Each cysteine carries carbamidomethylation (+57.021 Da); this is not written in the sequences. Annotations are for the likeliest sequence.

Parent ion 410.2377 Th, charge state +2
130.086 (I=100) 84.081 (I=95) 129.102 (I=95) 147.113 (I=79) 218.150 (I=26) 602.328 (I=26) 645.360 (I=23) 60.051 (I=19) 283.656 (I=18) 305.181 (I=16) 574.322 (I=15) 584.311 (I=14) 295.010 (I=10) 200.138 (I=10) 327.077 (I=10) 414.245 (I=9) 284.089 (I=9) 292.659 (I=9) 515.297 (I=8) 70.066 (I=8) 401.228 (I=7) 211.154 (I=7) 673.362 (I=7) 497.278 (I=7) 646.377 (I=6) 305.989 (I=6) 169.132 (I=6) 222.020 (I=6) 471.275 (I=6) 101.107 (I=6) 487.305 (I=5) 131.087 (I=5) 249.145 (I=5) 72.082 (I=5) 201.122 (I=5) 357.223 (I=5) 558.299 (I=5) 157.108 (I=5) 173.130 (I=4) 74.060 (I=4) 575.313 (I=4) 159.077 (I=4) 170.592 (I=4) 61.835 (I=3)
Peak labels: 147.113 -> y1 +K, 218.150 -> y2 +A, 305.181 -> y3 +S, 357.223 -> b3 +RVT, 414.245 -> b4 +G, 515.297 -> b5 +T, 602.328 -> b6 +S, 673.362 -> b7 +A, 129.102 -> y1-H2O, 130.086 -> y1-NH3, 200.138 -> y2-H2O, 201.122 -> y2-NH3, 645.360 -> y7-H2O, 497.278 -> b5-H2O, 249.145 -> b5-H2O++, 584.311 -> b6-H2O, 292.659 -> b6-H2O++, 401.228 -> p-H2O++, 159.077 -> internal-TG, 72.082 -> Imm-V, 74.060 -> Imm-T, 84.081 -> Imm-K-NH3, 101.107 -> Imm-K, 131.087 -> y1-NH3 isotope
Putative peptide: RVTGTSAK - almost certain, 99%
Modified residues: none; Elemental formula: C33H62N12O12; Theoretical neutral mass: 818.4610 Da; Bond coverage: 5 of 7; Protein's organism: Streptococcus pneumoniae; Observed mass: 818.461 Da; Residues whose order the peaks leave open: R1-T3

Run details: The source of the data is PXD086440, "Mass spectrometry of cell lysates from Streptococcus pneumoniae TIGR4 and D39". The study covers Streptococcus pneumoniae TIGR4 and Streptococcus pneumoniae D39. The peptides result from digestion with trypsin. Instrument for these spectra: Q Exactive HF.